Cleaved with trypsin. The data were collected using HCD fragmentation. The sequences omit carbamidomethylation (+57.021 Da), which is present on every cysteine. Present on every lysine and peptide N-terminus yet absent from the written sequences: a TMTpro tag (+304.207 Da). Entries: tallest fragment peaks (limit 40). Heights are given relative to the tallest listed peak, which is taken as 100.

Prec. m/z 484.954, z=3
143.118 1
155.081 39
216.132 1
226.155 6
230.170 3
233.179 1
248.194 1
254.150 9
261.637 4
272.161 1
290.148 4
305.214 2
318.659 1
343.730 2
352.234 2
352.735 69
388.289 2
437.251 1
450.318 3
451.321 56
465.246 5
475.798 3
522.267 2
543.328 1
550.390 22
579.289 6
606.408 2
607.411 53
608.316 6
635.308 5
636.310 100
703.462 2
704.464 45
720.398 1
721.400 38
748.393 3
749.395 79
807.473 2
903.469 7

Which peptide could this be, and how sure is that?
CGGGLPGVK [almost certain]

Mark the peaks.
155.081 = internal PG, 254.150 = internal PGV, 305.214 = tag ion, 352.735 = y4++, 437.251 = a1+, 451.321 = y1+, 465.246 = b1+, 522.267 = b2+, 550.390 = y2+, 579.289 = b3+, 607.411 = y3+, 608.316 = a4+, 636.310 = b4+, 704.464 = y4+, 721.400 = a5+, 749.395 = b5+, 903.469 = b7+

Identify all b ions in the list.
b1, b2, b3, b4, b5 and b7.

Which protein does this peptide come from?
Brevican core protein (Bcan, Q61361), residues 321 to 329.

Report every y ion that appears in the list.
y1, y2, y3 and y4.

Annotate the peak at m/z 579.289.
m/z 579.289 represents b3+, namely the first 3 residues (CGG), charge 1+.